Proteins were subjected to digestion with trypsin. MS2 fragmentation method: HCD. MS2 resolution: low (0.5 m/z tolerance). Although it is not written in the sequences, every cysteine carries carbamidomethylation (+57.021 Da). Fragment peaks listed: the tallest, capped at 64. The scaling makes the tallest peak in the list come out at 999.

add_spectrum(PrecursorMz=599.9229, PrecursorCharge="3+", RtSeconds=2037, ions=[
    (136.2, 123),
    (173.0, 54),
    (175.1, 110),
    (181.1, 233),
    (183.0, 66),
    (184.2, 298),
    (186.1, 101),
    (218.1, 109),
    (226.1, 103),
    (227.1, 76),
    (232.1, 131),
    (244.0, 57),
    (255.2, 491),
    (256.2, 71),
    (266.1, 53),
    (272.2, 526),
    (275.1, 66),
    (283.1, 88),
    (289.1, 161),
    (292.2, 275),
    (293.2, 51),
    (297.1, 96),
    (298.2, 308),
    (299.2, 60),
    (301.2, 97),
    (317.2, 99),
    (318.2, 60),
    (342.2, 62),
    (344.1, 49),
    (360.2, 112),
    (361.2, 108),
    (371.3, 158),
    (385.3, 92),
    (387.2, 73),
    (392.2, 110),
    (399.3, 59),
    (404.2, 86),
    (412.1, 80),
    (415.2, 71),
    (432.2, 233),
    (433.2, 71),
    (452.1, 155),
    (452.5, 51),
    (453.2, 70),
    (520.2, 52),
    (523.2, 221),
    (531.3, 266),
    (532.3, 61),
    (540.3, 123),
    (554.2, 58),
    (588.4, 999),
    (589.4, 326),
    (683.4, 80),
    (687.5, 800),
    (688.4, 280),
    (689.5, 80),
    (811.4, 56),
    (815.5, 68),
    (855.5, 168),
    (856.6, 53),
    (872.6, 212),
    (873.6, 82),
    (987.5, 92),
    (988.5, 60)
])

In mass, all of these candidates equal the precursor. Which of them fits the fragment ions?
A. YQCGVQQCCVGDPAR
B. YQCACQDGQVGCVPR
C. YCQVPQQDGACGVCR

It's B: YQCACQDGQVGCVPR. Count the b and y ions that match: 4 for A, 18 for B and 4 for C.

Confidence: 0.99
Fragment assignments: {"immonium Y": 136.2, "y1": 175.1, "y3^2": 186.1, "y2-NH3": 255.2, "y4^2": 266.1, "y2": 272.2, "b2-NH3": 275.1, "b2": 292.2, "y3": 371.3, "b3": 452.1, "b4": 523.2, "y4": 531.3, "y4 13C": 532.3, "y5": 588.4, "y5 13C": 589.4, "b5": 683.4, "y6": 687.5, "y6 13C": 688.4, "b6": 811.4, "y7": 815.5, "y8-NH3": 855.5, "y8-NH3 13C": 856.6, "y8": 872.6, "y8 13C": 873.6, "y9": 987.5, "y9 13C": 988.5}